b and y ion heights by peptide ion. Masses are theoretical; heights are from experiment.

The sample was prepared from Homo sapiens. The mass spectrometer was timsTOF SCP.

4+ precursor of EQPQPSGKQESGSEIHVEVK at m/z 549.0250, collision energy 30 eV
- 258.108 ... 44 <b2>
- 306.179 ... 39 <y5²⁺>
- 355.161 ... 40 <b3>
- 362.721 ... 49 <y6²⁺>
- 375.224 ... 49 <y3>
- 426.714 ... 42 <b8²⁺>
- 427.243 ... 89 <y7²⁺>
- 470.759 ... 41 <y8²⁺>
- 474.292 ... 46 <y4>
- 483.220 ... 35 <b4>
- 499.269 ... 33 <y9²⁺>
- 542.785 ... 38 <y10²⁺>
- 580.273 ... 35 <b5>
- 598.781 ... 43 <b11²⁺>
- 607.307 ... 54 <y11²⁺>
- 611.351 ... 53 <y5>
- 627.292 ... 36 <b12²⁺>
- 671.336 ... 17 <y12²⁺>
- 724.435 ... 37 <y6>
- 763.894 ... 67 <y14²⁺>
- 807.410 ... 34 <y15²⁺>
- 852.421 ... 33 <b8>
- 855.936 ... 100 <y16²⁺>
- 940.510 ... 48 <y8>
- 1084.563 ... 9 <y10>
- 1213.606 ... 25 <y11>

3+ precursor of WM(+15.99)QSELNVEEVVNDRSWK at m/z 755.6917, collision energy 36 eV
- 334.122 ... 52 <b2>
- 566.791 ... 56 <y9²⁺>
- 631.312 ... 45 <y10²⁺>
- 678.255 ... 37 <b5>
- 791.339 ... 27 <b6>
- 805.395 ... 22 <y6>
- 858.931 ... 26 <y14²⁺>
- 902.447 ... 73 <y15²⁺>
- 904.464 ... 35 <y7>
- 923.425 ... 24 <b15²⁺>
- 966.477 ... 100 <y16²⁺>
- 1003.532 ... 35 <y8>
- 1039.994 ... 58 <y17²⁺>

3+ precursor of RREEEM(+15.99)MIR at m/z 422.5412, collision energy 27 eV
- 286.151 ... 36 <b4²⁺>
- 288.203 ... 43 <y2>
- 350.672 ... 86 <b5²⁺>
- 419.243 ... 100 <y3>
- 424.190 ... 90 <b6²⁺>
- 489.710 ... 49 <b7²⁺>
- 566.279 ... 62 <y4>
- 700.337 ... 39 <b5>
- 824.364 ... 20 <y6>

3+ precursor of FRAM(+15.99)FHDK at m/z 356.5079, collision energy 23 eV
- 262.140 ... 100 <y2>
- 304.177 ... 12 <b2>
- 375.214 ... 58 <b3>
- 399.199 ... 75 <y3>
- 522.249 ... 29 <b4>
- 546.267 ... 52 <y4>
- 669.318 ... 40 <b5>

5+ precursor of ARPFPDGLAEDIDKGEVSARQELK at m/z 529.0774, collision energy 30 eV
- 285.163 ... 100 <b5²⁺>
- 342.677 ... 57 <b6²⁺>
- 472.267 ... 35 <b4>
- 530.293 ... 66 <y9²⁺>
- 558.804 ... 88 <y10²⁺>
- 673.399 ... 46 <y5>
- 680.365 ... 97 <y12²⁺>
- 684.346 ... 41 <b6>
- 736.907 ... 59 <y13²⁺>
- 741.368 ... 62 <b7>
- 744.436 ... 36 <y6>
- 794.420 ... 79 <y14²⁺>
- 831.468 ... 40 <y7>
- 858.942 ... 12 <y15²⁺>
- 930.537 ... 44 <y8>